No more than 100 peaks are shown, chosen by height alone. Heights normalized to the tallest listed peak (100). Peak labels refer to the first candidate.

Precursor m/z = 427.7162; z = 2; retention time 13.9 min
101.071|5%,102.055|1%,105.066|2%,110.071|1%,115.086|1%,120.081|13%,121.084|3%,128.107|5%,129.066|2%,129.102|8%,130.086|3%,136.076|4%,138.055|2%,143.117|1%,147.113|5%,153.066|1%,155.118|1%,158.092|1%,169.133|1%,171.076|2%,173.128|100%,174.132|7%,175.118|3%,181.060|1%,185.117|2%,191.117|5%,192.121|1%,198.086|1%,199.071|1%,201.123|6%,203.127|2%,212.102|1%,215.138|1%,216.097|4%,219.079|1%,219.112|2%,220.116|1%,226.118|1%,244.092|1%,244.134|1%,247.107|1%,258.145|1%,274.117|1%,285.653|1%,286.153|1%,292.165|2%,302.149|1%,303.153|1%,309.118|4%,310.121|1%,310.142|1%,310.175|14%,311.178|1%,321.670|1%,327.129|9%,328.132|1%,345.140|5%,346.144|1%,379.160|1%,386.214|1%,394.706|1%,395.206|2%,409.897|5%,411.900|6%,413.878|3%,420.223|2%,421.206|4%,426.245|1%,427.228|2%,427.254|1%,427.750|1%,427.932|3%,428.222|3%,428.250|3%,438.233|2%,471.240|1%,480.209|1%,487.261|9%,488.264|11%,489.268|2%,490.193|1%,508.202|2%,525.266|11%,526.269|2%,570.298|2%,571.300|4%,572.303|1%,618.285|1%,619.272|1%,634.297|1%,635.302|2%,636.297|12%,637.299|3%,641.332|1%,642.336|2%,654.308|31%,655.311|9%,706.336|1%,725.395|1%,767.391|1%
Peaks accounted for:
  173.13 a2
  654.31 y5
  310.18 y2
  636.30 y5-H2O
  525.27 y4
  655.31 y5 iso1
  327.13 int. ESQ-H2O
  129.10 y1-H2O
  174.13 a2 iso1
  201.12 b2
  101.07 imm Q
  147.11 y1
  345.14 int. ESQ
  421.21 y3-NH3
  136.08 imm Y
  216.10 int. SQ
  637.30 y5-H2O iso1
  130.09 y1-NH3
  420.22 y3-H2O
  438.23 y3
  292.17 y2-H2O
  526.27 y4 iso1
  508.20 int. ESQY
  102.06 imm E
  328.13 int. ESQ-H2O iso1
  311.18 y2 iso1
  198.09 int. SQ-H2O
  379.16 int. SQY
  767.39 y6
  346.14 int. ESQ iso1
Plausible peptides:
  SLESQYK | 65%
  SIESQYK | 35%

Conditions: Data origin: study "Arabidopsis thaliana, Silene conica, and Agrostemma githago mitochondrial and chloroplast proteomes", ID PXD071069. Recorded for this sample: organism: Arabidopsis thaliana; strain: Col-0; material: purified chloroplasts from rosette leaves; time: about 9 weeks after sowing; medium: potting mix, short day (10 h light); extract: PreOmics iST lysis, S-trap tryptic digest. Digestion of the proteins employed trypsin. Instrument: Q Exactive HF, HCD.